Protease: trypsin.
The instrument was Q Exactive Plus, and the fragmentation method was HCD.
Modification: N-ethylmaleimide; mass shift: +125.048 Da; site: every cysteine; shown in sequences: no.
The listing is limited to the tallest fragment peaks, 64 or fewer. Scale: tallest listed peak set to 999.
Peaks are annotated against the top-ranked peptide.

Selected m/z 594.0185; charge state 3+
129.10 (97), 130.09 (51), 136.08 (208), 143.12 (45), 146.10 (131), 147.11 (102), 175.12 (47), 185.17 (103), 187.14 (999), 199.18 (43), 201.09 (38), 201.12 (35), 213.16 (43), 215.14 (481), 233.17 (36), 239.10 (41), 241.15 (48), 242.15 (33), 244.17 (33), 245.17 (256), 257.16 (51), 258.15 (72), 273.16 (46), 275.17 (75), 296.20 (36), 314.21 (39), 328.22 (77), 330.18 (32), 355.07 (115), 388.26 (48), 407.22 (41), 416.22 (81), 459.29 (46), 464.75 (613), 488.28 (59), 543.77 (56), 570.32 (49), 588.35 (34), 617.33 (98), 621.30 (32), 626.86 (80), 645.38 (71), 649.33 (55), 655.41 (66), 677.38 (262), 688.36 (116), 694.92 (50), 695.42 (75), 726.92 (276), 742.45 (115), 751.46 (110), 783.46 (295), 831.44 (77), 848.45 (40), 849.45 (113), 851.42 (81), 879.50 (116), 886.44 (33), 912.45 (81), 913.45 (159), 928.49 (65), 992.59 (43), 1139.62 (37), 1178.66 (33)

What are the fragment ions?
y1 (147.11) | y2 (275.17) | y3 (388.26) | y4 (459.29) | y6 (655.41) | y7 (742.45) | y8 (879.50) | y9 (992.59) | y10 (1139.62) | y10^2 (570.32) | y11^2 (626.86) | y12^2 (677.38) | y13^2 (726.92) | y14^2 (783.46) | b2 (215.14) | b3 (328.22) | y1-H2O (129.10) | y1-NH3 (130.09) | y2-H2O (257.16) | y2-NH3 (258.15) | y9-NH3^2 (488.28) | y12-CH4SO^2 (645.38) | y13-CH4SO^2 (694.92) | y14-CH4SO^2 (751.46) | a2 (187.14) | precursor-NH3^3 (588.35) | internal IV-CO (185.17) | internal VT (201.12) | internal IV (213.16) | internal LQ (242.15) | internal IVT-H2O (296.20) | internal IVT (314.21) | y13-CH4SO^2 13C (695.42)

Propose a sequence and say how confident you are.
TLIVTLM[Oxidation]LHSPVALQK - 99%